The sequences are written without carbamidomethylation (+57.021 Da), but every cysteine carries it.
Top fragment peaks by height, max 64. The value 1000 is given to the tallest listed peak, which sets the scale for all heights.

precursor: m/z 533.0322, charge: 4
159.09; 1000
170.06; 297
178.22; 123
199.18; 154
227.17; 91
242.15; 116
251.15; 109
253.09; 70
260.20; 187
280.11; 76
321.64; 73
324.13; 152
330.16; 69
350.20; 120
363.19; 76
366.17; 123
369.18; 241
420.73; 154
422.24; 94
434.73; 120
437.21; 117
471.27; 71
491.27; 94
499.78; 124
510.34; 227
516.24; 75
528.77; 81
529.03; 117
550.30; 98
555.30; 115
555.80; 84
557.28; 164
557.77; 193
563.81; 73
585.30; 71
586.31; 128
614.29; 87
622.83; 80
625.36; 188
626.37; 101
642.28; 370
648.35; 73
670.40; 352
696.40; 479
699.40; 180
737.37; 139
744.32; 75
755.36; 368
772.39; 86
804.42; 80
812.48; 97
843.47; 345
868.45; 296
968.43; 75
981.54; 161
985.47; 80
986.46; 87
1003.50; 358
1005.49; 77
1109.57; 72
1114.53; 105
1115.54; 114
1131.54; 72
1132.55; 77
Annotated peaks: y(2) 260.20; y(4) 510.34; y(5) 625.36; y(6) 696.40; y(7) 843.47; y(7)++ 422.24; y(8) 1003.50; y(9) 1131.54; y(10)++ 622.83; y(16)+++ 648.35; b(5)++ 330.16; b(6) 772.39; b(8)++ 499.78; b(9)++ 563.81; y(8)-NH3 986.46; y(9)-NH3 1114.53; y(9)-H2O++ 557.28; y(9)-NH3++ 557.77; b(9)-NH3 1109.57; b(9)-NH3++ 555.30; p-NH3++++ 528.77; internal-LL-CO 199.18; internal-LL 227.17; internal-IQ 242.15; internal-HL 251.15; internal-DH 253.09; internal-ADH 324.13; internal-DHI 366.17; internal-ADHI 437.21; internal-PTHHL 586.31; internal-PTHHLL 699.40; W immonium 159.09; p-NH3++++ iso1 529.03; y(9)-NH3 iso1 1115.54; y(9) iso1 1132.55
Peptide call: WPTHHLLIQCFADHILK (firm)
PTMs: only the fixed ones
Elemental formula: C100H149N27O23S
Theoretical neutral mass: 2128.1040 Da
Precursor error: -2.0 ppm
Matched intensity: 58%
Measured neutral mass: 2128.100 Da
Stretches of unproven order: P2-H5, H14-I15, L16-K17

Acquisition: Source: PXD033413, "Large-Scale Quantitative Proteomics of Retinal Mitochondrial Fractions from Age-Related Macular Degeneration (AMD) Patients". Origin (species): Homo sapiens. The digestion used trypsin. Mass spectrometer: Orbitrap Fusion Lumos.